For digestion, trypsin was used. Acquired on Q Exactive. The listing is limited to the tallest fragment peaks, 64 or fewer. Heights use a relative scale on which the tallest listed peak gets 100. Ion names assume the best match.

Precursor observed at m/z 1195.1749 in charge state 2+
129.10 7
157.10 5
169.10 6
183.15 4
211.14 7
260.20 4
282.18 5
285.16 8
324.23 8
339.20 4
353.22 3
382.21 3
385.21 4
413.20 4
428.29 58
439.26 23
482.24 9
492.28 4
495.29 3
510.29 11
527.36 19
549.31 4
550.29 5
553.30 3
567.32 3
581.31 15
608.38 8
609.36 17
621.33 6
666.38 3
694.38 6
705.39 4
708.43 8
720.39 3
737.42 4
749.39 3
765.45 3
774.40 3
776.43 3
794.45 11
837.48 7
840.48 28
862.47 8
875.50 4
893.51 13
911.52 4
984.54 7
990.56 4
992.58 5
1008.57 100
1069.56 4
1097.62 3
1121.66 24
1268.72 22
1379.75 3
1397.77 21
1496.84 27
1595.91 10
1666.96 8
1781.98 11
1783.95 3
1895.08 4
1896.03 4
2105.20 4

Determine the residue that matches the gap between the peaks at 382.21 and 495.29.
gap=113.08; residue=leucine or isoleucine (L/I); residue mass=113.08

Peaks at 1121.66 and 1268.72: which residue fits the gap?
The spacing comes out at 147.06. That corresponds to phenylalanine (F), residue mass 147.07.

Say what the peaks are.
260.20 (y2); 428.29 (y4); 527.36 (y5); 840.48 (y8); 911.52 (y9); 1008.57 (y10); 1121.66 (y11); 1268.72 (y12); 1397.77 (y13); 1496.84 (y14); 1595.91 (y15); 1666.96 (y16); 1781.98 (y17); 1895.08 (y18); 2105.20 (y20); 157.10 (b2); 285.16 (b3); 382.21 (b4); 495.29 (b5); 608.38 (b6); 794.45 (b8); 893.51 (b9); 992.58 (b10); 990.56 (y10-H2O); 1379.75 (y13-H2O); 705.39 (b7-H2O); 776.43 (b8-H2O); 875.50 (b9-H2O); 129.10 (a2); 169.10 (internal PA); 183.15 (internal PL-CO); 211.14 (internal PL); 282.18 (internal LPA); 324.23 (internal PLL); 339.20 (internal QPL); 385.21 (internal DAVV); 413.20 (internal PTDV); 439.26 (internal PLLD); 510.29 (internal PLLDA); 609.36 (internal PLLDAV)

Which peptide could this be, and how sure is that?
GVQPLLDAVVEFLPAPTDVPAIK - 99%